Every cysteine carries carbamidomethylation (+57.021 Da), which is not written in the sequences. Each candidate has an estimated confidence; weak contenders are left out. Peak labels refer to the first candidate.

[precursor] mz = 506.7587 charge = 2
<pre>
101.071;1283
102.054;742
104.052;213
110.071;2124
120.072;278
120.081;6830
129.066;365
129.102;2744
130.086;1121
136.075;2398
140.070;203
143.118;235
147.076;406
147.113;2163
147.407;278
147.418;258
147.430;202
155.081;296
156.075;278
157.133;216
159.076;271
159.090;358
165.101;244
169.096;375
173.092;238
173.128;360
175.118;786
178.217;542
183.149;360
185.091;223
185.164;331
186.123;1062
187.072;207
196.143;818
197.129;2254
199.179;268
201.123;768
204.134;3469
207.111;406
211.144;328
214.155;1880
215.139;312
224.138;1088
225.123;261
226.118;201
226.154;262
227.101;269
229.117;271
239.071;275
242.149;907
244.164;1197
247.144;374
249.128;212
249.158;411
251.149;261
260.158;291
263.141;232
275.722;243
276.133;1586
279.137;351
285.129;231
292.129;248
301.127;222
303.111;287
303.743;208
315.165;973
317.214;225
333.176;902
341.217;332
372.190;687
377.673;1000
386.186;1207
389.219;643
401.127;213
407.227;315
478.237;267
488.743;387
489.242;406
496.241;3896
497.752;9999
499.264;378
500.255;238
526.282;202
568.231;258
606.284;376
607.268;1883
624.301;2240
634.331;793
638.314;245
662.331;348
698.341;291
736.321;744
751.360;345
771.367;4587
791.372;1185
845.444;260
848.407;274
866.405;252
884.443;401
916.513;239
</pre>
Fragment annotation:
ion	m/z
y_1 +K	147.113
y_2 +G	204.134
y_3 +E	333.176
y_4 +Y	496.241
y_5 +Q	624.301
y_6 +F	771.367
y_6^2+	386.186
y_7 +L	884.443
b_2 +QL	242.149
b_3 +F	389.219
b_7	866.405
y_1-H2O	129.102
y_1-NH3	130.086
y_2-H2O	186.123
y_3-H2O	315.165
y_4-H2O	478.237
y_5-H2O	606.284
y_5-NH3	607.268
y_6-NH3^2+	377.673
b_2-H2O	224.138
b_2-NH3	225.123
b_3-NH3	372.190
b_4-H2O	499.264
b_4-NH3	500.255
b_5-H2O	662.331
b_6-H2O	791.372
a_1	101.071
a_2	214.155
parent-H2O^2+	497.752
EG-CO internal	159.076
EG internal	187.072
FQ internal	276.133
QY internal	292.129
E immonium	102.054
F immonium	120.081
Y immonium	136.075
Sequence: QLFQYEGK - 99%
Mods: none; Monoisotopic mass: 1011.5025 Da; Precursor mass error: +0.3 ppm; Explained intensity: 70%; Precursor neutral mass: 1011.503 Da; Termini: one end was not made by the enzyme; Order not fixed by the main ion series: none

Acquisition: Sample details: run type: standard; material: synthetic tryptic peptide pool. Spectra from Orbitrap Fusion ETD, fragmentation method HCD. Material: synthetic peptides.